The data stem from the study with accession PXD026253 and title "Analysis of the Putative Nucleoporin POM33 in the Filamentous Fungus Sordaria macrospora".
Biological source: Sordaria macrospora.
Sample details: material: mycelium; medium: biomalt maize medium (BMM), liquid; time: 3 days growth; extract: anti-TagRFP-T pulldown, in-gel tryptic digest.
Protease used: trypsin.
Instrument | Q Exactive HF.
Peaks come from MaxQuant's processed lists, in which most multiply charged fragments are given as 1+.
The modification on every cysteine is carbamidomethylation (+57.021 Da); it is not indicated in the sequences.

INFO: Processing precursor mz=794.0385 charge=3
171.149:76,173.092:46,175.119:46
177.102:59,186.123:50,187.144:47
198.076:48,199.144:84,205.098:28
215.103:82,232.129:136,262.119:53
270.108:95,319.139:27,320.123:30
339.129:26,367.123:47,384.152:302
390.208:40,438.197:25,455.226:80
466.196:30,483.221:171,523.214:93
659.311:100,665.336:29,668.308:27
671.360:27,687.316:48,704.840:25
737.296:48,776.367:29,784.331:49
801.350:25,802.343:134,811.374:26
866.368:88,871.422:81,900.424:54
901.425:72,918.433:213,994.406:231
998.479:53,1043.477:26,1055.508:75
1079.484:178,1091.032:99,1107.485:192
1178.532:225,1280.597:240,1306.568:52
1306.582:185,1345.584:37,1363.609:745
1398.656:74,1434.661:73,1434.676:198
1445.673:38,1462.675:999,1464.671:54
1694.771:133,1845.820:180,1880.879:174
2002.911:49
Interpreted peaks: 232.13 y2; 918.43 y9; 737.30 b6; 994.41 b8; 1107.49 b9; 1178.53 b10; 1306.58 b11; 1363.61 b12; 1462.68 b13; 1845.82 b17; 215.10 y2-NH3; 900.42 y9-H2O; 802.34 b7-CH4SO; 1345.58 b12-H2O; 1880.88 b18-CH4SO; 1434.68 a13; 177.10 int(GF-CO); 205.10 int(GF); 262.12 int(FN); 270.11 int(PGD); 319.14 int(GFN); 384.15 int(PGDN); 483.22 int(PGDNV)
Sequence: SVEM(+15.99)HHEQLAQGVPGDNVGFNV
Posterior probability: 90%
Modified residues: oxidation on M4; Explained intensity: 64%; Bond coverage: 9 of 21; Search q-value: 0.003; Source protein: Elongation factor 1-alpha (TEF, Q09069); Location: 290-311; Precursor neutral mass: 2379.094 Da; Order taken from the database: S1-H6, E7-Q8, P14-N17, V18-F20, N21-V22